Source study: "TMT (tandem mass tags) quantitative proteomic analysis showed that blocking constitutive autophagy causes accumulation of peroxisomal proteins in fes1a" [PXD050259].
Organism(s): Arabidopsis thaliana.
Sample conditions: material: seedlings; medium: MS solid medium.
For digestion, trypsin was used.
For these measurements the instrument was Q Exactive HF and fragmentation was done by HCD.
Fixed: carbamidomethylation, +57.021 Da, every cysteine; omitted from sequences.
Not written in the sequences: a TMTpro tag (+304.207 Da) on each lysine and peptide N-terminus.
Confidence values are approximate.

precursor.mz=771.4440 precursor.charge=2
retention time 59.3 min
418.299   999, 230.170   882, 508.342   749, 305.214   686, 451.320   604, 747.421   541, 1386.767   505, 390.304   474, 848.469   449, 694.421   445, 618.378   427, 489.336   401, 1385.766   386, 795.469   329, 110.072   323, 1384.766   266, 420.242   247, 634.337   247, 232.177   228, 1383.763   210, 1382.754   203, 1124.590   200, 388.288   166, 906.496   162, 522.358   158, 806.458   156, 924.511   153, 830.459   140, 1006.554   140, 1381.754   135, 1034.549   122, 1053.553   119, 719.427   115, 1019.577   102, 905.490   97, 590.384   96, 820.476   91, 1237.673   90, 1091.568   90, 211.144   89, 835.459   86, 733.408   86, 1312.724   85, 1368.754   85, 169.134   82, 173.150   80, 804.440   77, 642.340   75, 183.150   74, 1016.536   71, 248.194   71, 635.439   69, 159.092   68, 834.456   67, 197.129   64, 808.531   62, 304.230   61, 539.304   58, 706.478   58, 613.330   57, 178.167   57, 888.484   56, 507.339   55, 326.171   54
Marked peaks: 451.320 -> y1 +K | 508.342 -> y2 +G | 694.421 -> y3 +W | 795.469 -> y4 +T | 924.511 -> y5 +E | 1053.553 -> y6 +E | 1124.590 -> y7 +A | 418.299 -> b1 +L | 489.336 -> b2 +A | 618.378 -> b3 +E | 747.421 -> b4 +E | 848.469 -> b5 +T | 1034.549 -> b6 +W | 1091.568 -> b7 +G | 906.496 -> y5-H2O | 830.459 -> b5-H2O | 1016.536 -> b6-H2O | 390.304 -> a1 | 590.384 -> a3 | 719.427 -> a4 | 820.476 -> a5 | 1006.554 -> a6 | 159.092 -> imm(W) | 305.214 -> intact tag
Peptide: LAEETWGK [almost certain]
Mass error: -0.8 ppm
Share of listed intensity explained: 56%
Bond coverage: 7 of 7
Measured neutral mass: 1540.873 Da
Looks chimeric with: DVDVTALAK [z=2] - 522.358 -> y2 | 634.337 -> b3 | 635.439 -> y3 | 706.478 -> y4 | 733.408 -> b4 | 834.456 -> b5 | 905.490 -> b6